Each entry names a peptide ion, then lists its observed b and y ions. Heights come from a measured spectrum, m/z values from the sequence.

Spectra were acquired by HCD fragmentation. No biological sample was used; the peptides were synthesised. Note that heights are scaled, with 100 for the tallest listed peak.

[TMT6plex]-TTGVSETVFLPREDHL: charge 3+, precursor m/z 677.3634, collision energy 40
<peaks>
[132.102, 5] "y_1"
[269.161, 15] "y_2"
[331.218, 16] "b_1"
[383.696, 4] "y_6++"
[384.188, 7] "y_3"
[432.266, 14] "b_2"
[440.238, 3] "y_7++"
[489.287, 78] "b_3"
[513.230, 3] "y_4"
[513.772, 3] "y_8++"
[588.355, 100] "b_4"
[669.331, 4] "y_5"
[675.387, 51] "b_5"
[766.384, 62] "y_6"
[804.430, 61] "b_6"
[879.468, 21] "y_7"
[881.465, 19] "b_14++"
[905.478, 42] "b_7"
[1004.546, 11] "b_8"
[1026.537, 42] "y_8"
[1125.605, 11] "y_9"
[1151.615, 4] "b_9"
[1226.653, 6] "y_10"
</peaks>

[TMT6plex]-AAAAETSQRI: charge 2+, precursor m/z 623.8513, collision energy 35
<peaks>
[288.203, 9] "y_2"
[301.207, 56] "b_1"
[372.244, 38] "b_2"
[443.282, 38] "b_3"
[503.294, 7] "y_4"
[514.319, 36] "b_4"
[558.304, 46] "b_9++"
[604.341, 53] "y_5"
[643.361, 100] "b_5"
[733.384, 12] "y_6"
[744.409, 40] "b_6"
[804.421, 18] "y_7"
[831.441, 25] "b_7"
[875.458, 23] "y_8"
[946.495, 41] "y_9"
[959.500, 14] "b_8"
</peaks>

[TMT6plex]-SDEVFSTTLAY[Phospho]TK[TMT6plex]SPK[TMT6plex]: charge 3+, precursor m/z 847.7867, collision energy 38
<peaks>
[317.202, 17] "b_1"
[376.276, 84] "y_1"
[432.229, 69] "b_2"
[459.313, 13] "y_4++"
[473.328, 100] "y_2"
[509.837, 20] "y_5++"
[560.361, 42] "y_3"
[561.272, 60] "b_3"
[631.352, 23] "y_6++"
[660.340, 59] "b_4"
[666.870, 27] "y_7++"
[723.412, 9] "y_8++"
[773.936, 9] "y_9++"
[807.409, 46] "b_5"
[824.460, 9] "y_10++"
[867.976, 12] "y_11++"
[894.441, 19] "b_6"
[917.618, 12] "y_4"
[941.510, 17] "y_12++"
[995.488, 10] "b_7"
[1018.666, 13] "y_5"
[1055.566, 7] "y_14++"
[1096.536, 21] "b_8"
[1209.620, 11] "b_9"
[1261.696, 10] "y_6"
[1280.657, 9] "b_10"
[1332.733, 11] "y_7"
</peaks>

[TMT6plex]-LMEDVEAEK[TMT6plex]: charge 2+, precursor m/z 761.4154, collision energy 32
<peaks>
[343.254, 59] "b_1"
[376.276, 53] "y_1"
[474.295, 28] "b_2"
[505.318, 21] "y_2"
[576.355, 49] "y_3"
[603.337, 29] "b_3"
[705.398, 34] "y_4"
[718.364, 100] "b_4"
[804.466, 58] "y_5"
[817.433, 27] "b_5"
[919.493, 33] "y_6"
[946.475, 42] "b_6"
[1017.512, 23] "b_7"
[1048.536, 30] "y_7"
[1146.555, 31] "b_8"
[1179.576, 57] "y_8"
</peaks>

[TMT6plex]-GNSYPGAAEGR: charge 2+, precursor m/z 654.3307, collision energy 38
<peaks>
[175.119, 48] "y_1"
[232.140, 98] "y_2"
[287.192, 17] "b_1"
[361.183, 6] "y_3"
[401.235, 23] "b_2"
[432.220, 8] "y_4"
[488.267, 40] "b_3"
[503.257, 4] "y_5"
[560.279, 6] "y_6"
[651.330, 100] "b_4"
[657.331, 55] "y_7"
[805.404, 22] "b_6"
[820.395, 12] "y_8"
[876.441, 24] "b_7"
[907.427, 10] "y_9"
[947.478, 17] "b_8"
[1021.470, 7] "y_10"
[1076.521, 22] "b_9"
</peaks>

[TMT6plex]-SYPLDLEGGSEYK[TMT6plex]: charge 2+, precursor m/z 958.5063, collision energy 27
<peaks>
[317.202, 29] "b_1"
[376.276, 30] "y_1"
[480.266, 83] "b_2"
[539.339, 27] "y_2"
[577.318, 3] "b_3"
[668.382, 7] "y_3"
[690.402, 11] "b_4"
[718.877, 14] "y_11++"
[755.414, 7] "y_4"
[800.409, 12] "y_12++"
[805.429, 100] "b_5"
[812.435, 9] "y_5"
[869.457, 45] "y_6"
[918.513, 15] "b_6"
[998.499, 24] "y_7"
[1047.556, 29] "b_7"
[1104.578, 5] "b_8"
[1111.583, 87] "y_8"
[1161.599, 3] "b_9"
[1226.610, 15] "y_9"
[1248.631, 3] "b_10"
[1339.694, 4] "y_10"
[1377.674, 14] "b_11"
[1436.747, 67] "y_11"
[1540.737, 7] "b_12"
[1599.810, 9] "y_12"
</peaks>

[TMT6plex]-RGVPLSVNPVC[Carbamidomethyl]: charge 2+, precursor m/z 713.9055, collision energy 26
<peaks>
[179.048, 15] "y_1"
[278.117, 3] "y_2"
[375.170, 48] "y_3"
[386.271, 2] "b_1"
[420.269, 2] "b_6++"
[469.803, 4] "b_7++"
[489.213, 12] "y_4"
[526.824, 52] "b_8++"
[542.361, 16] "b_3"
[575.351, 38] "b_9++"
[624.885, 100] "b_10++"
[675.313, 1] "y_6"
[752.498, 4] "b_5"
[839.530, 2] "b_6"
[885.450, 8] "y_8"
[938.598, 10] "b_7"
[1052.641, 32] "b_8"
</peaks>

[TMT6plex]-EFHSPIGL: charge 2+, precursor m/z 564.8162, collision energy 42
<peaks>
[132.102, 4] "y_1"
[189.123, 6] "y_2"
[302.207, 6] "y_3"
[359.213, 66] "b_1"
[365.690, 80] "b_4++"
[399.260, 7] "y_4"
[414.216, 44] "b_5++"
[470.758, 1] "b_6++"
[486.292, 1] "y_5"
[499.269, 1] "b_7++"
[506.281, 100] "b_2"
[643.340, 39] "b_3"
[730.372, 26] "b_4"
</peaks>